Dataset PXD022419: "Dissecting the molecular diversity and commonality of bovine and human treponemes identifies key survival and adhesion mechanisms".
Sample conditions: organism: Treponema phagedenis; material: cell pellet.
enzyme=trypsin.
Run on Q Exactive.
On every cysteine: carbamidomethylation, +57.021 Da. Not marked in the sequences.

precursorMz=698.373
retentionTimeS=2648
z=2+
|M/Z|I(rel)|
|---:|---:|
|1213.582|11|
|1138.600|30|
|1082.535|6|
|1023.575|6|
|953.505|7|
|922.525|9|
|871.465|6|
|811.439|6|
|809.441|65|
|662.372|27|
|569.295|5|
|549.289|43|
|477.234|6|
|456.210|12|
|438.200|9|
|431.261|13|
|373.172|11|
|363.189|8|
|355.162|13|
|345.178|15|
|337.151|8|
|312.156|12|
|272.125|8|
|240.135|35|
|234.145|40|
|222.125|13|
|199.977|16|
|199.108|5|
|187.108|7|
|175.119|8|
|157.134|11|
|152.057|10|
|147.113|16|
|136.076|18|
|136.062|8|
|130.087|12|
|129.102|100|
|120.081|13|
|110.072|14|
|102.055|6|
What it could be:
1. EKDTLFLSVESK | very strong
Elemental formula: C62H102N14O22
Calculated monoisotopic mass: 1394.7293 Da
Bond coverage: 9 of 11
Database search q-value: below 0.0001
Order not shown by the fragments: E1-K2, S8-V9
Marked peaks: y1 (147.113), y2 (234.145), y3 (363.189), y5 (549.289), y6 (662.372), y7 (809.441), y8 (922.525), y9 (1023.575), y10 (1138.600), b3 (373.172), y1-H2O (129.102), y1-NH3 (130.087), b2-H2O (240.135), b3-H2O (355.162), b4-H2O (456.210), b5-H2O (569.295), a1 (102.055), a3 (345.178), int SV (187.108), int DTLF (477.234), imm(F) (120.081)